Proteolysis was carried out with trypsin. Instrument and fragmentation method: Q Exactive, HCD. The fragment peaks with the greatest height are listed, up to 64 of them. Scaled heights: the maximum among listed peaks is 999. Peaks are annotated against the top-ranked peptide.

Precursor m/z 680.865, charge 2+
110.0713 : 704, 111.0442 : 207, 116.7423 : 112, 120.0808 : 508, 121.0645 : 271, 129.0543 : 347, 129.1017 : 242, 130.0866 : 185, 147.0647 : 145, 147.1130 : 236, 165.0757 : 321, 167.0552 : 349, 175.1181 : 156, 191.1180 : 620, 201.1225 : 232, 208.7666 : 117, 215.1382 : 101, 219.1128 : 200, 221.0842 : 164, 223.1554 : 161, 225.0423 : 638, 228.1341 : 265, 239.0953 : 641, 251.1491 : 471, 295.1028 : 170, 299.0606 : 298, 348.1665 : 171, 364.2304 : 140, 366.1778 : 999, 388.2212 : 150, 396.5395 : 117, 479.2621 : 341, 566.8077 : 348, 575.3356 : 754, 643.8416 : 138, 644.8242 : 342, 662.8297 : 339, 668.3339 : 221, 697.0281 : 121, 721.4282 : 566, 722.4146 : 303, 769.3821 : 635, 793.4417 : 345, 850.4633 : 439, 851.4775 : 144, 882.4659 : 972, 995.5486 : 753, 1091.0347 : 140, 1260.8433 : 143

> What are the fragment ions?
y(1) 175.1181; y(6) 668.3339; y(7) 769.3821; y(8) 882.4659; y(9) 995.5486; y(10)^2 566.8077; b(3) 366.1778; b(4) 479.2621; b(3)-H2O 348.1665; a(2) 201.1225; internal IHL 364.2304; Imm-H 110.0713

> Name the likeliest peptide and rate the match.
DIHLLTSSGVYR (confident, 99%)

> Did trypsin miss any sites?
Zero missed sites.